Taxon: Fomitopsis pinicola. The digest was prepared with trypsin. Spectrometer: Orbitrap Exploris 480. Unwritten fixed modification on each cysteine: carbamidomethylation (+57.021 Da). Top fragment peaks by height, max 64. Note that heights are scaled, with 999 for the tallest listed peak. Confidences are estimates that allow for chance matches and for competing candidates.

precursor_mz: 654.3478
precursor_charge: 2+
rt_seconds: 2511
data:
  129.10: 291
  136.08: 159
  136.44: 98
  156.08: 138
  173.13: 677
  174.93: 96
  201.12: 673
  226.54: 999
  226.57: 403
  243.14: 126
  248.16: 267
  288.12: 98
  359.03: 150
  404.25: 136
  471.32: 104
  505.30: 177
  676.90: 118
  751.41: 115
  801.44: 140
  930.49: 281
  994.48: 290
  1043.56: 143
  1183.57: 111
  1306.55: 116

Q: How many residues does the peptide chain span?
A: It contains 12 residues.

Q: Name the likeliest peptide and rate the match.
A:
* SLIENM[Oxidation]VTGVTK (secure, 99%)

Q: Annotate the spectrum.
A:
248.16: y2
404.25: y4
505.30: y5
751.41: y7
994.48: y9
201.12: b2
129.10: y1-H2O
930.49: y9-CH4SO
173.13: a2

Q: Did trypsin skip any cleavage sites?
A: No missed sites.

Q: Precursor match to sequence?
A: The theoretical value, m/z 654.3474, yields a relative error of +0.6 ppm.

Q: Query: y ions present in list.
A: y2, y4, y5, y7 and y9.